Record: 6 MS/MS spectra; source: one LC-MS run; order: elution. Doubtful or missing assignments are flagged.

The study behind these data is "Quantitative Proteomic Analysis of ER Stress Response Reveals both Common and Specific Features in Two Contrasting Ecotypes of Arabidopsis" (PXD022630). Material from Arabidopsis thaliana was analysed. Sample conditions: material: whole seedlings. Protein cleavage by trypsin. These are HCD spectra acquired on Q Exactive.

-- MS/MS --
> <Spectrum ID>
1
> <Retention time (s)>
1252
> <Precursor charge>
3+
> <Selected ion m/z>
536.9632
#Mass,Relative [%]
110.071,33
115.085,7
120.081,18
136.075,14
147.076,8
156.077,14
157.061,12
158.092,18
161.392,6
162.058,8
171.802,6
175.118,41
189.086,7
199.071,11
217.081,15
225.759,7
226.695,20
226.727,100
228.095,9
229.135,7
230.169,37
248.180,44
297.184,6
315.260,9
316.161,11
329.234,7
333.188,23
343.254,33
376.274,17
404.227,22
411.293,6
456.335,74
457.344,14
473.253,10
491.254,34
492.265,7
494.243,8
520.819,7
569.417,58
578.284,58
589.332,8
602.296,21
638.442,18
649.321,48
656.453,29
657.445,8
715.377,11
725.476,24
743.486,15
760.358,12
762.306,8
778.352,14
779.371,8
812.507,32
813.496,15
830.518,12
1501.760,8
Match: [+229.1629]-LLLSSSEASSAGTR as its M+1 isotope (0.99)
Residues whose order the peaks leave open: G12-T13
Matched peaks:
158.092,y1-NH3
175.118,y1
189.086,int(SE-CO)
199.071,int(SE-H2O)
217.081,int(SE)
230.169,whole tag
315.260,a1
316.161,y3-NH3
333.188,y3
343.254,b1
404.227,y4
456.335,b2
457.344,b2 M+1
473.253,y5-H2O
491.254,y5
492.265,y5 M+1
569.417,b3
578.284,y6
638.442,b4-H2O
649.321,y7
656.453,b4
657.445,b4 M+1
725.476,b5-H2O
743.486,b5
760.358,y8-H2O
778.352,y8
812.507,b6-H2O
813.496,b6-H2O M+1
830.518,b6

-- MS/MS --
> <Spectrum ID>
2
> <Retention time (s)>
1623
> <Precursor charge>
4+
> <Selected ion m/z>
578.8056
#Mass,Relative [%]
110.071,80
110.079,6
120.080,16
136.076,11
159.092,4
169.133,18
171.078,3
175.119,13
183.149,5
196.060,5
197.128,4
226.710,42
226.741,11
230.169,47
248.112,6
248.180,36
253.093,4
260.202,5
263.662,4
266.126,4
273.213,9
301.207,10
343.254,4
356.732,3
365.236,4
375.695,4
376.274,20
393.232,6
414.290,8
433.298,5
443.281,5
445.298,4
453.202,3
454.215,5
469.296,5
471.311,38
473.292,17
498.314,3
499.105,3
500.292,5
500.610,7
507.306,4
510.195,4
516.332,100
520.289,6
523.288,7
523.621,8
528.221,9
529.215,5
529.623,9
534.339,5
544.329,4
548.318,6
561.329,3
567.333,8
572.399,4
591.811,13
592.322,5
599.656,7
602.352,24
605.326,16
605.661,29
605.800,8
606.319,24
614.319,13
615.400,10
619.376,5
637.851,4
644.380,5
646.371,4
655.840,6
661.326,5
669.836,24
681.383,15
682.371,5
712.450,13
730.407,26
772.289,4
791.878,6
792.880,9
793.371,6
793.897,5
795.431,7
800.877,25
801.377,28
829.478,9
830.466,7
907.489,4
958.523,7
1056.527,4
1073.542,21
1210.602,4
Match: [+229.1629]-AIGMQVEDHQFDPVAS[-18.0106]K[+229.1629] (0.90)
Residues whose order the peaks leave open: F11-D12
Matched peaks:
110.071,imm H
120.080,imm F
169.133,int(PV-CO)
197.128,int(PV)
230.169,whole tag
253.093,int(DH)
266.126,int(HQ)
273.213,a1
301.207,b1
356.732,y5 2+
376.274,y1
414.290,b2
445.298,y2
471.311,b3
498.314,y3-H2O
510.195,int(EDHQ)
516.332,y3
528.221,int(DHQF)
529.215,int(DHQF) M+1
602.352,b4
605.800,b9 2+
615.400,y4
661.326,b10-NH3 2+
669.836,b10 2+
712.450,y5
730.407,b5
800.877,b12 2+
801.377,b12 2+ M+1
829.478,b6
958.523,b7
1056.527,b8-NH3
1073.542,b8
1210.602,b9

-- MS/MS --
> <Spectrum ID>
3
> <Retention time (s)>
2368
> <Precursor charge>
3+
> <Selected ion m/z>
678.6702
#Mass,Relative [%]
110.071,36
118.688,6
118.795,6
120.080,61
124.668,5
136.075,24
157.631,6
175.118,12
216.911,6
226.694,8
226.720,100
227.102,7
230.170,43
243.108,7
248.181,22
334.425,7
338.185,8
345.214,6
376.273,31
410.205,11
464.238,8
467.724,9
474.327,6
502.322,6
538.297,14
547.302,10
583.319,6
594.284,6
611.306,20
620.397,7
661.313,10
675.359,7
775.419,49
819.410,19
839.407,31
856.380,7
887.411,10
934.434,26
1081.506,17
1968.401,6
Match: [+229.1629]-SM[+15.9949]FLDLFN[+0.9840]GSHSYLR as its M+1 isotope (0.90)
Residues whose order the peaks leave open: S1-M2, L4-D5, G9-S10, S12-L14
Matched peaks:
110.071,imm H
120.080,imm F
136.075,imm Y
175.118,y1
230.170,whole tag
338.185,y5 2+
410.205,y7 2+
464.238,b2
467.724,y8 2+
538.297,y4
547.302,b3-CH4SO
583.319,a3
611.306,b3
675.359,y5
775.419,b5-CH4SO
819.410,y7
839.407,b5
934.434,y8
1081.506,y9

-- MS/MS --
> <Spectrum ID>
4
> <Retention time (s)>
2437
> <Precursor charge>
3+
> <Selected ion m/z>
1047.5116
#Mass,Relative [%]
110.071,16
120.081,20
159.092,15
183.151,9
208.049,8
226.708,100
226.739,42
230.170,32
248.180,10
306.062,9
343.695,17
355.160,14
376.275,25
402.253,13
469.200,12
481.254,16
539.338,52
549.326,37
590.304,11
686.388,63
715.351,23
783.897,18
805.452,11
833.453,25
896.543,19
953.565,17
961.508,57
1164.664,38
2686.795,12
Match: [+229.1629]-TAFHFQPEQNWMN[+0.9840]DPNGPLFYK[+229.1629] (0.75); [+229.1629]-TAFHFQPEQNWMNDPNGPLFYK[+229.1629] as its M+1 isotope (0.05)
The 1 Da shift has two readings: isotope or deamidation.
Matched peaks (top candidate):
110.071,imm H
120.081,imm F
159.092,imm W
230.170,whole tag
343.695,b4 2+
355.160,int(QPE)
376.275,y1
402.253,b2
469.200,int(PEQN)
481.254,b6 2+
539.338,y2
549.326,b3
686.388,b4
715.351,b10 2+
805.452,a5
833.453,b5
896.543,y5
953.565,y6
961.508,b6
1164.664,y8

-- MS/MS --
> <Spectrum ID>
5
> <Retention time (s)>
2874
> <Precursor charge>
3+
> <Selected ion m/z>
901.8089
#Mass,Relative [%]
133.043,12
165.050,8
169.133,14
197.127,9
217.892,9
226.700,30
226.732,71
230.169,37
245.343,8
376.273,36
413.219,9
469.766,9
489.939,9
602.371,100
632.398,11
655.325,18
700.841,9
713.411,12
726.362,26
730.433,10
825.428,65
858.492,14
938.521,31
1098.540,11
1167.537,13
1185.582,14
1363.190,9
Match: [+229.1629]-YFDAVLC[+57.0215]SVGVQYLQQPEK[+229.1629] as its M+1 isotope (0.95)
Residues whose order the peaks leave open: Y1-D3, V9-L14, P17-E18
Matched peaks:
133.043,imm C(cam)
230.169,whole tag
376.273,y1
602.371,y3
655.325,b3
713.411,y4-NH3
726.362,b4
730.433,y4
825.428,b5
858.492,y5
938.521,b6
1098.540,b7
1167.537,b8-H2O
1185.582,b8

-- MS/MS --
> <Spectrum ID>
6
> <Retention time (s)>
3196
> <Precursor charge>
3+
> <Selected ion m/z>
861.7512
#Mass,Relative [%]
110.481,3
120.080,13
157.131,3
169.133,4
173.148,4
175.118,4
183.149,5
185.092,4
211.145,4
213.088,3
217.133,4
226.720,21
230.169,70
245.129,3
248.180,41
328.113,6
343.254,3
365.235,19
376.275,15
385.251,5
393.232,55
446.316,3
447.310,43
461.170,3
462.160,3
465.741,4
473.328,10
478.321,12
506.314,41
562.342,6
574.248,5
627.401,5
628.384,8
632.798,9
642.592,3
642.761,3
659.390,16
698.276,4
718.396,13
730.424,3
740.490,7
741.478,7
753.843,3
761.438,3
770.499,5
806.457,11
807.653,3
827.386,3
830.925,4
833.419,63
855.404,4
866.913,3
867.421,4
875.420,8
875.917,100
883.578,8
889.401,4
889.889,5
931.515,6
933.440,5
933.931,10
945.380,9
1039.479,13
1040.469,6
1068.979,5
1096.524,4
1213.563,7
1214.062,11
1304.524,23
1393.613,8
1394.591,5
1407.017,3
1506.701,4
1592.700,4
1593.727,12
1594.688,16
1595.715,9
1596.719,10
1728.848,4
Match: [+229.1629]-YLPDDPFLEC[+57.0215]FEFPDAK[+229.1629] with a sodium ion in place of a proton (+21.982 Da) (unlocalised) (0.90)
Matched peaks:
120.080,imm F
183.149,int(LP-CO)
185.092,int(PD-CO)
211.145,int(LP)
213.088,int(PD)
217.133,int(PF-CO)
230.169,whole tag
245.129,int(PF)
328.113,int(PDD)
365.235,a1
376.275,y1
393.232,b1
447.310,y2
478.321,a2
506.314,b2
562.342,y3
632.798,y8 2+
659.390,y4
718.396,b4
753.843,y10 2+
806.457,y5
827.386,y11 2+
833.419,b5
866.913,y12-H2O 2+
867.421,y12-H2O 2+ M+1
875.917,y12 2+
933.440,y13 2+
933.931,y13 2+ M+1
1039.479,y15 2+
1393.613,y9
1506.701,y10